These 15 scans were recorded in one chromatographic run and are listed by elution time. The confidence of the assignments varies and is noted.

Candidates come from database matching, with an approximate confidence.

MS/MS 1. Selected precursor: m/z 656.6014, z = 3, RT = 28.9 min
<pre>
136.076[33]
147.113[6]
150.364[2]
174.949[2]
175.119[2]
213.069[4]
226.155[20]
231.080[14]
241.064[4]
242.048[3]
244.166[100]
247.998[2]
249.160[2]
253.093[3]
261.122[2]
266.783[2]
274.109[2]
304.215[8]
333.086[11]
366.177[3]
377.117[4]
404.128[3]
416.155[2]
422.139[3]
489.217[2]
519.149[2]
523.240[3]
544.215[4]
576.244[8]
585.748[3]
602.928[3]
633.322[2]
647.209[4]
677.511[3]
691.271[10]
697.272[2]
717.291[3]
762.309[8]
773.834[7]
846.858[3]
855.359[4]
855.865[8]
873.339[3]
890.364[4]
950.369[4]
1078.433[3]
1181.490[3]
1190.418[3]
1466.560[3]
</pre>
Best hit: C(+57.02)PYIDHYQQADC(+57.02)GDPK isolated at M+1
P(correct): 0.70
Also possible: C(+57.02)PYIDHYQ(+0.98)QADC(+57.02)GDPK [0.20]
Either deamidation, or the instrument picked a heavier isotope.
Fragment matches (best match): 147.11 y1, 244.17 y2, 576.24 y5, 691.27 y6, 762.31 y7, 890.36 y8, 1181.49 y10, 717.29 y12^2+, 773.83 y13^2+, 855.36 y14^2+, 602.93 y15^3+, 226.16 y2-18, 873.34 y8-17, 846.86 y14-17^2+, 253.09 int(DH), 261.12 int(PY), 333.09 int(DC(+57.02)G), 366.18 int(IDH), 416.16 int(DHY), 544.22 int(DHYQ), 136.08 immonium Y, 855.87 y14^2+ iso1

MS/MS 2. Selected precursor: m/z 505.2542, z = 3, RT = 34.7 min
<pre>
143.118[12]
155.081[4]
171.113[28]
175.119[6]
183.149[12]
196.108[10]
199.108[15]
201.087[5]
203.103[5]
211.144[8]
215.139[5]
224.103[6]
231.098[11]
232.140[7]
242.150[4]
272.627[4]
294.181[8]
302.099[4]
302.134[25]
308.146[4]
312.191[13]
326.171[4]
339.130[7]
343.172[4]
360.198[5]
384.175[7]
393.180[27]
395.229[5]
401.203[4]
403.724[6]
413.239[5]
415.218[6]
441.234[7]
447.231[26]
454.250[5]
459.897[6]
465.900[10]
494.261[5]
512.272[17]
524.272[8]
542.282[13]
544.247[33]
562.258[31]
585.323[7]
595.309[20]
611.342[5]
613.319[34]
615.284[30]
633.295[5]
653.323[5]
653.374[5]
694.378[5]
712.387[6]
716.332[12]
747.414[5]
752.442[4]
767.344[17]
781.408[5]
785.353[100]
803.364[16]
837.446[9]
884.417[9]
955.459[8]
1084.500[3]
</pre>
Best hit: DGEVMTQVGQLAHK isolated at M+1
P(correct): 0.50
Fragment matches: 653.37 y6, 752.44 y7, 302.10 b3

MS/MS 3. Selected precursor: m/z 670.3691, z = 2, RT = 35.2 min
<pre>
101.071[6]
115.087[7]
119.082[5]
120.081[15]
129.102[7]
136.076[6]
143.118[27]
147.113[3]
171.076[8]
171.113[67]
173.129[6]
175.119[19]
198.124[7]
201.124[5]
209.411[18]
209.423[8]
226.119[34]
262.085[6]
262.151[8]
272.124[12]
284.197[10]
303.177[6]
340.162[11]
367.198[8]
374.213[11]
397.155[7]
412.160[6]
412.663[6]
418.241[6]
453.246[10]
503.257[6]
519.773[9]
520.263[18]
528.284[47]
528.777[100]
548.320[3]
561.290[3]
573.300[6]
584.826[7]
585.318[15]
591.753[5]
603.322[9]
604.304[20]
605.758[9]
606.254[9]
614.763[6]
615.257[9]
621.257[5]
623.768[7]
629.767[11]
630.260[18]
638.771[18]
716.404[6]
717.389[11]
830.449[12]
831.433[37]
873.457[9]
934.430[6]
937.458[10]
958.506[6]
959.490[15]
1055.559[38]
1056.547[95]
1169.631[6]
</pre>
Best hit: AVLPQNLTQ(+0.98)AQR
P(correct): 0.90
Also possible: AVLPQN(+0.98)LTQAQR [0.05]
Positional isomers that this scan does not fully resolve.
Molecular formula: C57H98N18O19
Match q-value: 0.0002
Order not shown by the fragments: A1-V2
Fragment matches (best match): 175.12 y1, 303.18 y2, 374.21 y3, 503.26 y4, 604.30 y5, 717.39 y6, 831.43 y7, 959.49 y8, 1056.55 y9, 528.78 y9^2+, 1169.63 y10, 585.32 y10^2+, 171.11 b2, 284.20 b3, 519.77 y9-18^2+, 520.26 y9-17^2+, 143.12 a2, 198.12 int(PQ-28), 226.12 int(PQ), 340.16 int(PQN), 453.25 int(LPQN), 101.07 immonium Q

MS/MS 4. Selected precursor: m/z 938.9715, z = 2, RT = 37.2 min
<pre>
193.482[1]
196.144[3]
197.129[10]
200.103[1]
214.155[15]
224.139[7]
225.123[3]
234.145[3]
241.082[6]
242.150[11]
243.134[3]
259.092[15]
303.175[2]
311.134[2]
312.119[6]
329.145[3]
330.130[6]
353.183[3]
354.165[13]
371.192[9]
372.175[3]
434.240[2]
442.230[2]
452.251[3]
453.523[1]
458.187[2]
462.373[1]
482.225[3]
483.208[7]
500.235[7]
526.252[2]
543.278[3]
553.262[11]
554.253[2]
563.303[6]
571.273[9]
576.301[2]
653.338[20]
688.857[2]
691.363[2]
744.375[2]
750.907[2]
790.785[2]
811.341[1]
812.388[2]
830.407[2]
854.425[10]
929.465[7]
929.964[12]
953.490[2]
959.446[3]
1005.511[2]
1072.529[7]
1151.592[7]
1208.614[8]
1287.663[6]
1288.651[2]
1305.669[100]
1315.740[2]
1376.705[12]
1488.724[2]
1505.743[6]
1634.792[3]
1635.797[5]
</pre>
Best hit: QLEEAPGPTVYQSEISK isolated at M+1
P(correct): 0.99
Molecular formula: C82H130N20O30
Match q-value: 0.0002
Order not shown by the fragments: Q1-L2, P8-T9, S13-I15, S16-K17
Fragment matches: 234.15 y2, 563.30 y5, 691.36 y6, 854.43 y7, 953.49 y8, 1151.59 y10, 576.30 y10^2+, 1208.61 y11, 1305.67 y12, 653.34 y12^2+, 1376.71 y13, 688.86 y13^2+, 1505.74 y14, 1634.79 y15, 242.15 b2, 371.19 b3, 500.24 b4, 571.27 b5, 1287.66 y12-18, 1288.65 y12-17, 1488.72 y14-17, 744.38 y14-18^2+, 224.14 b2-18, 225.12 b2-17, 353.18 b3-18, 354.17 b3-17, 482.23 b4-18, 483.21 b4-17, 553.26 b5-18, 214.16 a2, 543.28 a5, 929.47 precursor-18^2+, 929.96 precursor-17^2+, 241.08 int(EE-18), 243.13 int(LE), 259.09 int(EE), 312.12 int(EEA-18), 330.13 int(EEA), 372.18 int(LEE), 452.25 int(PGPTV), 1635.80 y15 iso1

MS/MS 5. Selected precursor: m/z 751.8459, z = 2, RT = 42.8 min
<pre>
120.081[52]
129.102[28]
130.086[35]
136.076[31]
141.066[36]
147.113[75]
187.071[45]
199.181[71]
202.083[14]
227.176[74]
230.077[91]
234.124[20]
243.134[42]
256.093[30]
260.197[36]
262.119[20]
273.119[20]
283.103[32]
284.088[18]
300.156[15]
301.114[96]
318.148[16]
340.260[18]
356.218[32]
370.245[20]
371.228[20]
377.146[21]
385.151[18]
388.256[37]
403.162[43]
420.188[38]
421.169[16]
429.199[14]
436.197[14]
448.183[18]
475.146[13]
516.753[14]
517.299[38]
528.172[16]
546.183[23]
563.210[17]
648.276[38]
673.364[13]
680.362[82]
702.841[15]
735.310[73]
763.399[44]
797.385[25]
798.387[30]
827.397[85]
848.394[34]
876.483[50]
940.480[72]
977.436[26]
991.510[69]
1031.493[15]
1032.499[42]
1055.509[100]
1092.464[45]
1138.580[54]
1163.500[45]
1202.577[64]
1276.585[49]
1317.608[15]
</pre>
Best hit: AN(+0.98)NFDLM(+15.99)YEQIK
P(correct): 0.90
Also possible: ANN(+0.98)FDLM(+15.99)YEQIK [0.05]
Positional isomers that this scan does not fully resolve.
Molecular formula: C66H99N15O23S
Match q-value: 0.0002
Order not shown by the fragments: A1-N2
Fragment matches (best match): 147.11 y1, 260.20 y2, 388.26 y3, 517.30 y4, 680.36 y5, 827.40 y6, 940.48 y7, 1055.51 y8, 1202.58 y9, 187.07 b2, 301.11 b3, 448.18 b4, 563.21 b5, 129.10 y1-18, 130.09 y1-17, 370.25 y3-18, 371.23 y3-17, 763.40 y6-64, 876.48 y7-64, 991.51 y8-64, 1138.58 y9-64, 283.10 b3-18, 284.09 b3-17, 546.18 b5-17, 273.12 a3, 420.19 a4, 202.08 int(N(+0.98)N-28), 230.08 int(N(+0.98)N), 234.12 int(NF-28), 262.12 int(NF), 377.15 int(N(+0.98)NF), 403.16 int(YEQ-18), 421.17 int(YEQ), 120.08 immonium F, 136.08 immonium Y

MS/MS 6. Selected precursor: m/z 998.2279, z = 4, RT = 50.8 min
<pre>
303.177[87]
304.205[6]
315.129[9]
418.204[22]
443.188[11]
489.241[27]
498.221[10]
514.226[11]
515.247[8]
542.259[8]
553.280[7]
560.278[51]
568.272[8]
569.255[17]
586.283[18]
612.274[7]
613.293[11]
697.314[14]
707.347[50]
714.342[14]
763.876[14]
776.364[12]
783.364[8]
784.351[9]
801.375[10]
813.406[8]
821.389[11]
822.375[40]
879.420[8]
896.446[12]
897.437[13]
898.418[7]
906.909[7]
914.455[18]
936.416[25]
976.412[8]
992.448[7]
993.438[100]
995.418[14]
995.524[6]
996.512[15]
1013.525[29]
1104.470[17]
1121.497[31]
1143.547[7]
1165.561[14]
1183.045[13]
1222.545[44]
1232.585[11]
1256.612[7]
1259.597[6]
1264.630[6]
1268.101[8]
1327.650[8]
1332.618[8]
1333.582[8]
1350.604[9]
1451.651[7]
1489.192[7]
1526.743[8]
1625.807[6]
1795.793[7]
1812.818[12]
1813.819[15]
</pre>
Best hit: ALTDNAQSLVN(+0.98)GAAQAVYNKFPYTTQTQGNN(+0.98)FAADQR
P(correct): 0.75
Also possible: ALTDNAQSLVN(+0.98)GAAQAVYNKFPYTTQTQGN(+0.98)NFAADQR [0.15]
Positional isomers that this scan does not fully resolve.
Fragment matches (best match): 303.18 y2, 418.20 y3, 489.24 y4, 560.28 y5, 707.35 y6, 822.38 y7, 936.42 y8, 993.44 y9, 1121.50 y10, 1222.55 y11, 1350.60 y12, 1451.65 y13, 1812.82 y16, 906.91 y16^2+, 1183.05 y20^2+, 1232.59 y21^2+, 1268.10 y22^2+, 1489.19 y27^2+, 515.25 b5, 586.28 b6, 714.34 b7, 801.38 b8, 914.46 b9, 1013.53 b10, 1256.61 b13, 1327.65 b14, 1526.74 b16, 1625.81 b17, 976.41 y9-17, 1104.47 y10-17, 1333.58 y12-17, 1795.79 y16-17, 498.22 b5-17, 568.27 b6-18, 569.26 b6-17, 697.31 b7-17, 783.36 b8-18, 784.35 b8-17, 896.45 b9-18, 897.44 b9-17, 995.52 b10-18, 315.13 int(ADQ), 553.28 int(YNKF), 1813.82 y16 iso1

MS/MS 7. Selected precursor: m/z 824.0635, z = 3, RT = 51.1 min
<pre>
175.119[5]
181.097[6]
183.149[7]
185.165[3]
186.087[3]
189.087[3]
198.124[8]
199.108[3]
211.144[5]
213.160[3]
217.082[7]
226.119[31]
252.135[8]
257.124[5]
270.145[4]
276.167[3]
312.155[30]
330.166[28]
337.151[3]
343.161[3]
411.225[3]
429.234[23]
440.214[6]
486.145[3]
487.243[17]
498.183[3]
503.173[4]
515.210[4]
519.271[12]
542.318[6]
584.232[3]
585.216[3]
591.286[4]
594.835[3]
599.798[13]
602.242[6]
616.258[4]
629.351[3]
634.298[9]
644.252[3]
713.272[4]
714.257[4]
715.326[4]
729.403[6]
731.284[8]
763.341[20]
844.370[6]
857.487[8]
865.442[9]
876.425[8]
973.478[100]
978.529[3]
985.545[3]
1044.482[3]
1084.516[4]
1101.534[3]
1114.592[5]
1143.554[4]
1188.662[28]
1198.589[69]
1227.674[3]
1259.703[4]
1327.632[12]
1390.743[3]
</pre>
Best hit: DTIVLSN(+0.98)GENVEPQPIEDAC(+57.02)LR
P(correct): 0.80
Also possible: DTIVLSNGEN(+0.98)VEPQPIEDAC(+57.02)LR [0.15]
Positional isomers that this scan does not fully resolve.
Fragment matches (best match): 175.12 y1, 519.27 y4, 634.30 y5, 763.34 y6, 876.43 y7, 973.48 y8, 487.24 y8^2+, 1101.53 y9, 1198.59 y10, 599.80 y10^2+, 1327.63 y11, 217.08 b2, 330.17 b3, 429.23 b4, 542.32 b5, 629.35 b6, 1044.48 b10, 1143.55 b11, 1084.52 y9-17, 591.29 y10-17^2+, 312.16 b3-18, 411.23 b4-18, 189.09 a2, 183.15 int(PI-28), 185.17 int(IV-28), 198.12 int(PQ-28), 211.14 int(PI), 213.16 int(IV), 226.12 int(PQ), 343.16 int(ENV), 440.21 int(NVEP)

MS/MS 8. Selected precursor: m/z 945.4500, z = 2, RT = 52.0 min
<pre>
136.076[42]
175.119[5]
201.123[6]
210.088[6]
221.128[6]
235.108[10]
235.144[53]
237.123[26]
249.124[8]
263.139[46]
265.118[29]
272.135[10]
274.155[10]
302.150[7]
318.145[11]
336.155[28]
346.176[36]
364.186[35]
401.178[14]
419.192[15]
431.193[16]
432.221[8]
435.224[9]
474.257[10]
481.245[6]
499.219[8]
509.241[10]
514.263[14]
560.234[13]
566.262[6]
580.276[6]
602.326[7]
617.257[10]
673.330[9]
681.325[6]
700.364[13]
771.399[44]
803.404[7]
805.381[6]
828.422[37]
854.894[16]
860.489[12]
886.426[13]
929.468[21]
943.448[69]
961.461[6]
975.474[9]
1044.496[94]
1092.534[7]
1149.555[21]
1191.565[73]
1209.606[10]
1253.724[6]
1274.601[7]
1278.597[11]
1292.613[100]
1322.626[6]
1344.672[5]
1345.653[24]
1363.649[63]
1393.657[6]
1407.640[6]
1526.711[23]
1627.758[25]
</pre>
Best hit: unassigned

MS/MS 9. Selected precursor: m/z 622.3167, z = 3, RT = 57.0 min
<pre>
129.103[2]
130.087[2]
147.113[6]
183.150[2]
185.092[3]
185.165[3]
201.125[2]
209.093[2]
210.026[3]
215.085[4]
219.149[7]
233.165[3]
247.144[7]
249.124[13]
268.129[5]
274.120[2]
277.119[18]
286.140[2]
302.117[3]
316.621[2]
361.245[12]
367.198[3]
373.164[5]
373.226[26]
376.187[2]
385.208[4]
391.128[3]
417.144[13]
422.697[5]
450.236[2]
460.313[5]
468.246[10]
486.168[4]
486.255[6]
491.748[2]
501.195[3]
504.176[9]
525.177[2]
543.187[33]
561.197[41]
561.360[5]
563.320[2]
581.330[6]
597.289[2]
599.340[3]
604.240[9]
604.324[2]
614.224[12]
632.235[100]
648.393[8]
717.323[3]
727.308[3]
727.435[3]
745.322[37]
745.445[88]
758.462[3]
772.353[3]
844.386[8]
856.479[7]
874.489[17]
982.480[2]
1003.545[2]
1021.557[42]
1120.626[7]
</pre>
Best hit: (+26.02)-MGSDSGALVFEPSTVTIK
P(correct): 0.85
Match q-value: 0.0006
Order not shown by the fragments: M1-G2, T16-I17
Fragment matches: 147.11 y1, 361.25 y3, 460.31 y4, 561.36 y5, 648.39 y6, 745.45 y7, 373.23 y7^2+, 874.49 y8, 1021.56 y9, 1120.63 y10, 215.09 b2, 302.12 b3, 417.14 b4, 504.18 b5, 561.20 b6, 632.24 b7, 745.32 b8, 844.39 b9, 129.10 y1-18, 130.09 y1-17, 727.44 y7-18, 856.48 y8-18, 1003.55 y9-18, 486.17 b5-18, 543.19 b6-18, 614.22 b7-18, 727.31 b8-18, 274.12 a3, 604.24 a7, 717.32 a8, 185.09 int(PS), 201.13 int(TV), 219.15 int(VF-28), 247.14 int(VF), 249.12 int(FE-28), 268.13 int(PST-18), 277.12 int(FE), 286.14 int(PST), 376.19 int(VFE), 385.21 int(PSTV), 486.26 int(PSTVT), 599.34 int(PSTVTI)

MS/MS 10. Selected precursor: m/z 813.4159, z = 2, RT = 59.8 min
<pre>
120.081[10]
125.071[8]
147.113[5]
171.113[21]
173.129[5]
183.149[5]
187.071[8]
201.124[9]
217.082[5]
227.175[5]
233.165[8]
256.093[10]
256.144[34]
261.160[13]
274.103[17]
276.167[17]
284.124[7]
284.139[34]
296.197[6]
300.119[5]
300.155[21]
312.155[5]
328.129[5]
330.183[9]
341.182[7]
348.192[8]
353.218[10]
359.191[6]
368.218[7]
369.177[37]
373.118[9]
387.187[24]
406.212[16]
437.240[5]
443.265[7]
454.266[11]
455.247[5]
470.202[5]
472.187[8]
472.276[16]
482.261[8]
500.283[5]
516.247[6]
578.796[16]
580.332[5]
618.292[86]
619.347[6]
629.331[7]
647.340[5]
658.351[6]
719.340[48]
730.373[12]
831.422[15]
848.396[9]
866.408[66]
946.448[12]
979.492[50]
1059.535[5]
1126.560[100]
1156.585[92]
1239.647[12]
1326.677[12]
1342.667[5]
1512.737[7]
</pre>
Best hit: IGESIFLFTPN(+0.98)C(+57.02)VK
P(correct): 0.98
Molecular formula: C75H116N16O22S
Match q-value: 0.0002
Order not shown by the fragments: P10-N11, C12-V13
Fragment matches: 147.11 y1, 406.21 y3, 618.29 y5, 719.34 y6, 866.41 y7, 979.49 y8, 1126.56 y9, 1239.65 y10, 1326.68 y11, 1512.74 y13, 171.11 b2, 300.16 b3, 387.19 b4, 647.34 b6, 848.40 y7-18, 369.18 b4-18, 482.26 b5-18, 629.33 b6-18, 359.19 a4, 619.35 a6, 173.13 int(SI-28), 187.07 int(GE), 201.12 int(SI), 217.08 int(ES), 233.17 int(IF-28), 256.09 int(GES-18), 261.16 int(IF), 274.10 int(GES), 330.18 int(SIF-18), 348.19 int(SIF), 373.12 int(PN(+0.98)C(+57.02)), 472.19 int(PN(+0.98)C(+57.02)V), 120.08 immonium F

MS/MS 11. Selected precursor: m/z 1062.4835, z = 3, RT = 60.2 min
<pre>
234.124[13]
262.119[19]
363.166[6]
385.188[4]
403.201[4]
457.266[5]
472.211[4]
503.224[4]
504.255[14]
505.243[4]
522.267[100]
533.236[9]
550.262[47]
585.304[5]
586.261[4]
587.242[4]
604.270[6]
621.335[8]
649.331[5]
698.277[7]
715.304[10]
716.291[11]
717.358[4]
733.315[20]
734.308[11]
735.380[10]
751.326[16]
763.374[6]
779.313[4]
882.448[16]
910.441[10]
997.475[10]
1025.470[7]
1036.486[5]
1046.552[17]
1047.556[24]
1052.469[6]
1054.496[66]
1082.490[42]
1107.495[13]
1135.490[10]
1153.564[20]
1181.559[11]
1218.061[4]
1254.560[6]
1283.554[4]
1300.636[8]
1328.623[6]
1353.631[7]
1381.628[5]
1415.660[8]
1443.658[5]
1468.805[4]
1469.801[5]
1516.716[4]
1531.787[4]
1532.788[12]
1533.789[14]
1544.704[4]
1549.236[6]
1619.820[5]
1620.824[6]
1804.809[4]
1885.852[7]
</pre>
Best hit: no reliable match

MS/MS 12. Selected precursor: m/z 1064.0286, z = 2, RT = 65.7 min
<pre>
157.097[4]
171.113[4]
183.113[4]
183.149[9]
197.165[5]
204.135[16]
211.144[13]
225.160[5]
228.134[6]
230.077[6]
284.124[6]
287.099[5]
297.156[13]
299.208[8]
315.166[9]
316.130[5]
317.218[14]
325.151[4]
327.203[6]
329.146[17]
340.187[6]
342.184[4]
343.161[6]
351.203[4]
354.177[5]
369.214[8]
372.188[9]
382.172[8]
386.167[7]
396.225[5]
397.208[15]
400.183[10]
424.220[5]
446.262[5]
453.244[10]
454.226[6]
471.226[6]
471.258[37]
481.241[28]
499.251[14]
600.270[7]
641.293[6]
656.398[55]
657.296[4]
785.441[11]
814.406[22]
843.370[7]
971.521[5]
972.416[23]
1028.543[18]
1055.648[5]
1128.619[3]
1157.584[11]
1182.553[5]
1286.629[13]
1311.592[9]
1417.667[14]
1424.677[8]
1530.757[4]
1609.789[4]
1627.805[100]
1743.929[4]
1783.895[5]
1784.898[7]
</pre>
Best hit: GN(+0.98)GIGVPLMEEGWEPLEIGK isolated at M+1
P(correct): 0.90
Molecular formula: C95H148N22O31S
Order not shown by the fragments: G1-G3, P15-L16, G19-K20
Fragment matches: 204.14 y2, 317.22 y3, 446.26 y4, 656.40 y6, 785.44 y7, 971.52 y8, 1028.54 y9, 1157.58 y10, 1286.63 y11, 1417.67 y12, 1530.76 y13, 1627.81 y14, 814.41 y14^2+, 1783.90 y16, 230.08 b3, 343.16 b4, 400.18 b5, 499.25 b6, 299.21 y3-18, 1609.79 y14-18, 325.15 b4-18, 382.17 b5-18, 481.24 b6-18, 315.17 a4, 372.19 a5, 471.26 a6, 157.10 int(GV), 171.11 int(GI), 183.15 int(PL-28), 211.14 int(PL), 228.13 int(GIG), 316.13 int(WE), 327.20 int(GIGV), 340.19 int(EPL), 342.18 int(PLM), 471.23 int(PLME), 600.27 int(PLMEE), 657.30 int(PLMEEG), 1784.90 y16 iso1

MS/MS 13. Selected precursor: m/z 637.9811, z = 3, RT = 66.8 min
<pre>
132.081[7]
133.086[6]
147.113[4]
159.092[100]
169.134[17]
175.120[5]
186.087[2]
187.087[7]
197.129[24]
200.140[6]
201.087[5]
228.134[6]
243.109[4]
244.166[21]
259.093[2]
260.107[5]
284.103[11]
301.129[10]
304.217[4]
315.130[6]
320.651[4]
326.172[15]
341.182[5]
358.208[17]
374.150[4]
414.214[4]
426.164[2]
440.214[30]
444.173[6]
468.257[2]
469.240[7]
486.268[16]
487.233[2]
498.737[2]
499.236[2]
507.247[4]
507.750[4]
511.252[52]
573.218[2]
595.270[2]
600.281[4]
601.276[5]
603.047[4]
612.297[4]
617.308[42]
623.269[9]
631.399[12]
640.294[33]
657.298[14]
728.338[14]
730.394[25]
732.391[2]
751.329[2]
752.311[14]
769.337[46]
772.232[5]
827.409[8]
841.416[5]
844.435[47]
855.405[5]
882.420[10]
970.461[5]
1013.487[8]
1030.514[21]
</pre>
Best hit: (+26.02)-VAENAEELWNLMQNPK
P(correct): 0.90
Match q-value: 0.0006
Order not shown by the fragments: V1-A2
Fragment matches: 147.11 y1, 244.17 y2, 358.21 y3, 486.27 y4, 617.31 y5, 730.39 y6, 844.44 y7, 1030.51 y8, 197.13 b2, 326.17 b3, 440.21 b4, 511.25 b5, 640.29 b6, 769.34 b7, 882.42 b8, 341.18 y3-17, 468.26 y4-18, 469.24 y4-17, 600.28 y5-17, 827.41 y7-17, 1013.49 y8-17, 507.25 y8-17^2+, 623.27 b6-17, 751.33 b7-18, 752.31 b7-17, 169.13 a2, 612.30 a6, 186.09 int(NA), 200.14 int(NL-28), 201.09 int(AE), 228.13 int(NL), 243.11 int(QN), 259.09 int(EE), 260.11 int(MQ), 301.13 int(WN), 315.13 int(AEN), 374.15 int(MQN), 414.21 int(LWN), 444.17 int(ENAE), 487.23 int(NLMQ), 159.09 immonium W, 507.75 y8-17^2+ iso1

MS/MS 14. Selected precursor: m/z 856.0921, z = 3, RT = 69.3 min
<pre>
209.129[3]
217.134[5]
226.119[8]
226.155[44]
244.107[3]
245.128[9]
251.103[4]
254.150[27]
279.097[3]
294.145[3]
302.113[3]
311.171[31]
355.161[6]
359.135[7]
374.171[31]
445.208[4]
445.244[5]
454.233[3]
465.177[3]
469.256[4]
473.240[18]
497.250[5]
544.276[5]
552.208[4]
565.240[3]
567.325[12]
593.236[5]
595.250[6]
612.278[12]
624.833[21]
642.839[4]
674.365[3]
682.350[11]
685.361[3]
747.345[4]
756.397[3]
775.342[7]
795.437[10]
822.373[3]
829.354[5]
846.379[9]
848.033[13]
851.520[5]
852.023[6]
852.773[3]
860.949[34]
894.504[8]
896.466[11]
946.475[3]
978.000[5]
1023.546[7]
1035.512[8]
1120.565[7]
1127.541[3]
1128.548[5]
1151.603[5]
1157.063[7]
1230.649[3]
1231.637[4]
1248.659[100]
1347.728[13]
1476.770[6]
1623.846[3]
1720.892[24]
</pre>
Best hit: (+26.02)-NLGWDYAPFEVPQEVLDYTRK
P(correct): 0.85
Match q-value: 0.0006
Order not shown by the fragments: N1-L2, Y18-K21
Fragment matches: 567.33 y4, 682.35 y5, 795.44 y6, 894.50 y7, 1023.55 y8, 1151.60 y9, 1248.66 y10, 624.83 y10^2+, 1347.73 y11, 674.37 y11^2+, 1476.77 y12, 1623.85 y13, 1720.89 y14, 860.95 y14^2+, 896.47 y15^2+, 978.00 y16^2+, 1035.51 y17^2+, 1128.55 y18^2+, 1157.06 y19^2+, 254.15 b2, 311.17 b3, 497.25 b4, 612.28 b5, 775.34 b6, 846.38 b7, 1230.65 y10-18, 1231.64 y10-17, 294.15 b3-17, 595.25 b5-17, 829.35 b7-17, 226.16 a2, 469.26 a4, 747.35 a6, 217.13 int(PF-28), 226.12 int(PQ), 244.11 int(GW), 245.13 int(PF), 251.10 int(DY-28), 279.10 int(DY), 302.11 int(WD), 355.16 int(PQE), 359.14 int(GWD), 374.17 int(PFE), 445.21 int(APFE), 454.23 int(EVPQ), 465.18 int(WDY), 473.24 int(PFEV)

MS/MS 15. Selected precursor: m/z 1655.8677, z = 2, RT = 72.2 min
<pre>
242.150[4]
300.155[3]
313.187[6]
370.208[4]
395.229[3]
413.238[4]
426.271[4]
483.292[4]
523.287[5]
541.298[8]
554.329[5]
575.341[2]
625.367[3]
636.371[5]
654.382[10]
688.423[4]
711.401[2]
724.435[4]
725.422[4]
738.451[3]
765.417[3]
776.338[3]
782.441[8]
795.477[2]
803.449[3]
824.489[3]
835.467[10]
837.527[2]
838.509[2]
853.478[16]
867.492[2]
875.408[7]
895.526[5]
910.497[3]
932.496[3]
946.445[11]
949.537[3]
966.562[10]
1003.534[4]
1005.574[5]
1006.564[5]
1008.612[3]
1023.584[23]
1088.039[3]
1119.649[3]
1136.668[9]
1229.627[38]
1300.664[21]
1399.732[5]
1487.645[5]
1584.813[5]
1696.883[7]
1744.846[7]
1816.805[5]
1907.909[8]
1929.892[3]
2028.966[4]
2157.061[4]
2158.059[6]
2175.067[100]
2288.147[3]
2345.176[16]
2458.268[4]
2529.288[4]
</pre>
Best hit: EVALQLQALGIPGLYC(+57.02)GQVAPEGE(+14.02)DLTDIVK
P(correct): 0.45
Also possible: EVALQLQALGIPGLYC(+57.02)GQVAPE(+14.02)GEDLTDIVK [0.20]
Positional isomers that this scan does not fully resolve.
Fragment matches (best match): 575.34 y5, 688.42 y6, 803.45 y7, 1003.53 y9, 1229.63 y11, 1300.66 y12, 1399.73 y13, 1584.81 y15, 1744.85 y16, 1907.91 y17, 2175.07 y20, 1088.04 y20^2+, 2288.15 y21, 2345.18 y22, 2458.27 y23, 2529.29 y24, 300.16 b3, 413.24 b4, 541.30 b5, 654.38 b6, 782.44 b7, 853.48 b8, 966.56 b9, 1023.58 b10, 1136.67 b11, 2157.06 y20-18, 395.23 b4-18, 523.29 b5-18, 636.37 b6-18, 765.42 b7-17, 835.47 b8-18, 949.54 b9-17, 1005.57 b10-18, 1006.56 b10-17, 1119.65 b11-17, 242.15 int(LQ), 313.19 int(ALQ), 370.21 int(QLQ), 426.27 int(ALQL), 483.29 int(LQLQ), 2158.06 y20-18 iso1

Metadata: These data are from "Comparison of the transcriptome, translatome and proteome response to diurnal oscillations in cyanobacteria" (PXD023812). Species: Synechocystis sp. PCC 6803 substr. GT-I. The sample: strain: PCC 6803 substrain GT-I; material: cells; medium: BG-11; setting: turbidostat photobioreactor, artificial day-night light regime, 7% CO2. Proteolysis was carried out with trypsin. The mass spectrometer used was Q Exactive HF, with HCD as the fragmentation method.